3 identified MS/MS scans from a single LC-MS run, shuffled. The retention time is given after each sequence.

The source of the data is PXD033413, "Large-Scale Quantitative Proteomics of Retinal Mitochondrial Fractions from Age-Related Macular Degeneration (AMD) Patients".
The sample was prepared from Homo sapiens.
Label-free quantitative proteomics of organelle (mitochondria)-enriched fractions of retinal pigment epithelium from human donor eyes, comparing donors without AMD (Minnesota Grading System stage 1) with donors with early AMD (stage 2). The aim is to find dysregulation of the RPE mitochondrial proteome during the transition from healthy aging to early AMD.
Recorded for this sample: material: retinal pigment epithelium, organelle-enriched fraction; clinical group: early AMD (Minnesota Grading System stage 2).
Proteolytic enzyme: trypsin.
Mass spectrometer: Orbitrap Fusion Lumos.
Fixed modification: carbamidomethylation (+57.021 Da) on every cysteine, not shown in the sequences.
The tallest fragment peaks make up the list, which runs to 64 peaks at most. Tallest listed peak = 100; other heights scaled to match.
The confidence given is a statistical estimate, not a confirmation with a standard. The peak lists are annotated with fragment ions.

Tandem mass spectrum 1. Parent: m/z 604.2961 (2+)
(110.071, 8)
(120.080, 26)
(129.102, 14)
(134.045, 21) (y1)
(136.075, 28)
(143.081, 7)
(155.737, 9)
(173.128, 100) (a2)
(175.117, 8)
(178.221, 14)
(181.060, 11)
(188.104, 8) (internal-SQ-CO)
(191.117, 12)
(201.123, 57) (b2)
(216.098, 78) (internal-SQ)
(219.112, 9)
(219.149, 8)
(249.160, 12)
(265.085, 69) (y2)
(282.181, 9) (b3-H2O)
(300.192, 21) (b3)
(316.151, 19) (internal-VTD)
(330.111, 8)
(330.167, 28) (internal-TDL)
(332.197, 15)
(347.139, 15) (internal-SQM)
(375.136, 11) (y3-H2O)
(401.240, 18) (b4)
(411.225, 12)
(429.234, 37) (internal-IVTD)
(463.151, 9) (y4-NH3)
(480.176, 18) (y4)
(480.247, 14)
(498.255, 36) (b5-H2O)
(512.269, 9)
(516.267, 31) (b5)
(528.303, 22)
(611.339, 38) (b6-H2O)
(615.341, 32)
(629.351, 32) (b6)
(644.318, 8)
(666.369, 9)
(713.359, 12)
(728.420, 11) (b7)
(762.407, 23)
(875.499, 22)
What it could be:
#1 SIVTDLVSQMD (prob. 99%)
Eluted at 131.7 min

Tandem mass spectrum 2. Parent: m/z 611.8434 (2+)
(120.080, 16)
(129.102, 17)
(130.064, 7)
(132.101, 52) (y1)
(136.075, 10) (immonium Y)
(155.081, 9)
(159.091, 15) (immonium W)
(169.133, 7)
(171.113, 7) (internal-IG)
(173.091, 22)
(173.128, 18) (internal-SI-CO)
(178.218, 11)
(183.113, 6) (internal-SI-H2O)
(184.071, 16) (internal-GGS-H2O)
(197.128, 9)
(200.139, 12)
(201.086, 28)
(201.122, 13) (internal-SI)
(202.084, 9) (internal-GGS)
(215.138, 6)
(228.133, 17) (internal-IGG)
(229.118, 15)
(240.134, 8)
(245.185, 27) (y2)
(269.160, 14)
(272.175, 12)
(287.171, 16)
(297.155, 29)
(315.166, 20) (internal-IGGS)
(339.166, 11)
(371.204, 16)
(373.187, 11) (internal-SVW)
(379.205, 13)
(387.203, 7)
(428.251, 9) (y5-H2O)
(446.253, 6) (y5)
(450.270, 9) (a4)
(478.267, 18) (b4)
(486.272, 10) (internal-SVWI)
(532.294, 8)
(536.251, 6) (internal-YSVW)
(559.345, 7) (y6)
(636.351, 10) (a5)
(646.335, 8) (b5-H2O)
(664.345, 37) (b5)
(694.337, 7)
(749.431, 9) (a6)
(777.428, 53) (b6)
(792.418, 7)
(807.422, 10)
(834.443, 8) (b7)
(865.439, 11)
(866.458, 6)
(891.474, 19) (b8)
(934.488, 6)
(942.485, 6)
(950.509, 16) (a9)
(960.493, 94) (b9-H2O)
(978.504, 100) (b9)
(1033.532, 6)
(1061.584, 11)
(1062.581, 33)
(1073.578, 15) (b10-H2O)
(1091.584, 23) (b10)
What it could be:
#1 KYSVWIGGSIL (prob. 99%)
Eluted at 115.5 min

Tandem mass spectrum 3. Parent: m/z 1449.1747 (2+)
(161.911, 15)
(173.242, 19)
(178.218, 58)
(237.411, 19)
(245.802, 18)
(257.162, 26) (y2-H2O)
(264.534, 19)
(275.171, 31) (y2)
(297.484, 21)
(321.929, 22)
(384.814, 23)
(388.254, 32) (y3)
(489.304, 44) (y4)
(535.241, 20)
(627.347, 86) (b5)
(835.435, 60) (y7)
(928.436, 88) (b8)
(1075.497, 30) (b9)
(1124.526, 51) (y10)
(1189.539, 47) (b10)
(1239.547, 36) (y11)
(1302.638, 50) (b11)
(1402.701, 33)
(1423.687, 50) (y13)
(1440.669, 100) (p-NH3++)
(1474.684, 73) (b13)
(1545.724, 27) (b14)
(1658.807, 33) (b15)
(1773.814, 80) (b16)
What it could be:
#1 RLLEDGEDFNLGDALDSSN[Deamidated]SMQTIQK (prob. 98%)
Eluted at 105.4 min